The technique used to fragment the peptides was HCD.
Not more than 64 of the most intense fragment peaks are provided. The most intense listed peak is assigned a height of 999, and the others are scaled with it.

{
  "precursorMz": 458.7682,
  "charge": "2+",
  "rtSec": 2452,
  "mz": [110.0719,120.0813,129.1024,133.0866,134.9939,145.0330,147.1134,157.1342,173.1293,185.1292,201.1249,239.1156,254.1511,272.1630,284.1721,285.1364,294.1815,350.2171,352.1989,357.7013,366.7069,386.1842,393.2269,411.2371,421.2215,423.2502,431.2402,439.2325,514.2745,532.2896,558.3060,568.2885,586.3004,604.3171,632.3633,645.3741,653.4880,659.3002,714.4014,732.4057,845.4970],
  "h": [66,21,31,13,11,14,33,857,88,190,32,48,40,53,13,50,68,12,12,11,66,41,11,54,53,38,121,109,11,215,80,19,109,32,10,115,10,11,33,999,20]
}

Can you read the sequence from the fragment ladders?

Precursor m/z 458.7682, charge 2+, neutral mass 915.522 Da.

y ladder as read from the C-terminus, with water plus a proton (19.018) as the base:
y1 147.1134: +128.0956 = K
y2 294.1815: +147.0681 = F
y3 431.2402: +137.0587 = H
y4 532.2896: +101.0494 = T
y5 645.3741: +113.0845 = L/I
y6 732.4057: +87.0316 = S
y7 845.4970: +113.0913 = L/I
Intact peptide (MH+) less the final y ion: 71.03 = A

b-ion ladder, read starting at the N-terminus, from a single proton (1.007):
b2 185.1292: +184.1219 = a gap (could be A + L/I, in either order)
b3 272.1630: +87.0338 = S

Spectrum assigned to AISITHFK (calc. 915.518 Da). Caveat: nothing in these steps tells L from I.

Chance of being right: 99%
Annotation: 147.1134 y1, 294.1815 y2, 431.2402 y3, 532.2896 y4, 645.3741 y5, 732.4057 y6, 366.7069 y6(2+), 845.4970 y7, 423.2502 y7(2+), 185.1292 b2, 272.1630 b3, 129.1024 y1-H2O, 514.2745 y4-H2O, 714.4014 y6-H2O, 357.7013 y6-H2O(2+), 254.1511 b3-H2O, 157.1342 a2, 173.1293 internal IS-CO, 201.1249 internal IS, 239.1156 internal TH, 285.1364 internal HF, 352.1989 internal ITH, 386.1842 internal THF, 439.2325 internal SITH, 110.0719 imm H, 120.0813 imm F